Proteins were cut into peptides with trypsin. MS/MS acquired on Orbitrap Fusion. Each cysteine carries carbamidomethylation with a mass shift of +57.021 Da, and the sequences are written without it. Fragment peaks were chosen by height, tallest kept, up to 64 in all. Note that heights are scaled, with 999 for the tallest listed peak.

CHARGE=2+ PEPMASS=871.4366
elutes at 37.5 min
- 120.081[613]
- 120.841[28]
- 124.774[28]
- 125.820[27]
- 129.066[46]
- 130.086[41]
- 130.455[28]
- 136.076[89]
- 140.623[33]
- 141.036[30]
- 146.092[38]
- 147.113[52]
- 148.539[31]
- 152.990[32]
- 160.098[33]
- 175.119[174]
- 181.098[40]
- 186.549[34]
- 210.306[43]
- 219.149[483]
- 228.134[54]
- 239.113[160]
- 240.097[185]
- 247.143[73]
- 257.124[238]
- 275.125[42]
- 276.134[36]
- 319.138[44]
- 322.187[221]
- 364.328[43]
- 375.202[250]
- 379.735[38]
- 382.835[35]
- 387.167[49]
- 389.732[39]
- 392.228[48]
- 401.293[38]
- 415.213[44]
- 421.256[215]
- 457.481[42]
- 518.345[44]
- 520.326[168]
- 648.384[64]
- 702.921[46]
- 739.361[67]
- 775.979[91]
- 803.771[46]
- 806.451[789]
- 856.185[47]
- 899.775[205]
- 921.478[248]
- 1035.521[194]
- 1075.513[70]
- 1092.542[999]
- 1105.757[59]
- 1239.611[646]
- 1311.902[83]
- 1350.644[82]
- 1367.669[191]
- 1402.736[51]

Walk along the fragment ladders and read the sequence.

From precursor m/z 871.4366 and charge 2+, the neutral mass comes to 1740.859 Da.

y series | from C-terminus | start H2O + H+ (19.018):
y1 175.119: +156.101 = R
y2 322.187: +147.068 = F
y3 421.256: +99.069 = V
y4 520.326: +99.070 = V
y5 648.384: +128.058 = Q
y7 806.451: +158.067 = a gap (could be A + S, or G + T, in either order)
y8 921.478: +115.027 = D
y9 1035.521: +114.043 = N
y10 1092.542: +57.021 = G
y11 1239.611: +147.069 = F
y12 1367.669: +128.058 = Q
What remains between the final y ion and the whole peptide (MH+)? 374.20 = a gap, not read here

b ions: N-terminus first, starting mass one proton (1.007):
b2 247.143: +246.136 = a gap (could be F + V, in either order)
b3 375.202: +128.059 = Q

The steps fix [246.136]QQFGND[158.067]QVVFR, where a mass stands for residues that they leave open.

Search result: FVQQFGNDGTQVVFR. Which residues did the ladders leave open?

Gap 246.136 -> FV (246.137)
Gap 158.067 -> GT (158.069)
Its calculated mass is 1740.858 Da, and the precursor gives 1740.859.

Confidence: 99%
Peak annotations: 120.08 immonium F, 175.12 y(1), 219.15 a(2), 228.13 int(VQ), 247.14 b(2), 257.12 int(QQ), 276.13 int(QF), 319.14 int(FGN), 322.19 y(2), 375.20 b(3), 421.26 y(3), 520.33 y(4), 648.38 y(5), 739.36 y(13)-H2O^2, 806.45 y(7), 921.48 y(8), 1035.52 y(9), 1075.51 y(10)-NH3, 1092.54 y(10), 1239.61 y(11), 1350.64 y(12)-NH3, 1367.67 y(12)